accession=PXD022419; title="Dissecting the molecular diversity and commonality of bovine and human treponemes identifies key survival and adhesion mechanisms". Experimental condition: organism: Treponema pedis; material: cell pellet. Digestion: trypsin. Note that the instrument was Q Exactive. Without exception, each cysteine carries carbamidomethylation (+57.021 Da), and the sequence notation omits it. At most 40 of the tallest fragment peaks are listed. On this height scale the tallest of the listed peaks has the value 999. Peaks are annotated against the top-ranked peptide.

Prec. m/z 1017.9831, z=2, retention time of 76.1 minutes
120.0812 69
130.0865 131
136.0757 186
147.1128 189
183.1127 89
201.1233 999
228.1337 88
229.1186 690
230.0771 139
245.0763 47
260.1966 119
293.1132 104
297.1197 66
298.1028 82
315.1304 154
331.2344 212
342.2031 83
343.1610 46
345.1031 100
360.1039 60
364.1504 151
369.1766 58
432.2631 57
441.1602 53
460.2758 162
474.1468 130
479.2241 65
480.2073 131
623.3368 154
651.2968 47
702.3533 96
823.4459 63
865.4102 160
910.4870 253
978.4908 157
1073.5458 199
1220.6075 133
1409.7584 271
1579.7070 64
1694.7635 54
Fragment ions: 120.0812: imm F, 130.0865: y1-NH3, 136.0757: imm Y, 147.1128: y1, 201.1233: a2, 228.1337: int IN, 229.1186: b2, 230.0771: int ND, 245.0763: int DE, 260.1966: y2, 293.1132: int YE, 331.2344: y3, 342.2031: b3, 343.1610: int IND, 345.1031: int NDD, 360.1039: int DDE, 364.1504: int YEA, 460.2758: y4, 474.1468: int NDDE, 623.3368: y5, 823.4459: y7, 910.4870: y8, 1073.5458: y9, 1220.6075: y10, 1579.7070: y13
Best match: DLINDDEFYSSLYEAIK 0.99
Calculated monoisotopic mass: 2033.9470 Da | Share of listed intensity explained: 75% | Bonds covered: 12 of 16 | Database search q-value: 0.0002 | From protein: Outer membrane protein (TPE_0345, S6A2N8) | Location: 117-133 | Stretches of unproven order: D1-L2, D5-E7, S11-L12